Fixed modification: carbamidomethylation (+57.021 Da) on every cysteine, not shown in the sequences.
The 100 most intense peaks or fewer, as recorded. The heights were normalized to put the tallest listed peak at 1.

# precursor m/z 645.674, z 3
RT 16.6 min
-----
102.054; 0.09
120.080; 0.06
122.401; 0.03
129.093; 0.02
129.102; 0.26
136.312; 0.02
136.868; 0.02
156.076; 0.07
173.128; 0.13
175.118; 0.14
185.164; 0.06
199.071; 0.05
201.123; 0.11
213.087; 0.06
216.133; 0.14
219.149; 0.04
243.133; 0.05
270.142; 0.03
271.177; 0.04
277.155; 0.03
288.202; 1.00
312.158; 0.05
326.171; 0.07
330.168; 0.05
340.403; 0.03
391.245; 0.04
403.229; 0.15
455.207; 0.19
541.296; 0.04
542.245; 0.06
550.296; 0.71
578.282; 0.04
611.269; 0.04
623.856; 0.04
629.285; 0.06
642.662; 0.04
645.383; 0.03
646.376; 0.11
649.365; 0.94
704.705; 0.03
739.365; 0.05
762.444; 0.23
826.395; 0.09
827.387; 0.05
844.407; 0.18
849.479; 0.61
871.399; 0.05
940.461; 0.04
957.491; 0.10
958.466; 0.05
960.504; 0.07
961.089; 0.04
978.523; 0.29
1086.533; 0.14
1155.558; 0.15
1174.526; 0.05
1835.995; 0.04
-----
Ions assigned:
ion	m/z
immonium E	102.054
immonium F	120.080
int(SL-28)	173.128
y1	175.118
int(SL)	201.123
int(PD)	213.087
b2	216.133
int(LE)	243.133
y2-17	271.177
y2	288.202
int(PDL)	326.171
y3	403.229
b5	541.296
int(PDLES)	542.245
y4	550.296
b11-18(2+)	578.282
y5	649.365
b7-18	739.365
y6	762.444
b8-18	826.395
b8	844.407
y7	849.479
b9-17	940.461
b9	957.491
y8-18	960.504
y8	978.523
b10	1086.533
b11-18	1155.558
Candidate: SKPDLESSLESLVFDLR
Certainty: firm
Elemental formula: C85H139N21O30 | Theoretical neutral mass: 1933.9997 Da | Neutral mass: 1934.000 Da | Order not fixed by the main ion series: S1-K2, P3-L5, E6-S8

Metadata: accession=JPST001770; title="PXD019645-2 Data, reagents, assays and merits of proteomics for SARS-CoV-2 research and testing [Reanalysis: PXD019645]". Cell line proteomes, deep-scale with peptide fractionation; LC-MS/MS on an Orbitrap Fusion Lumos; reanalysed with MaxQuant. Proteins were proteolysed with trypsin. Spectra from Orbitrap Fusion Lumos.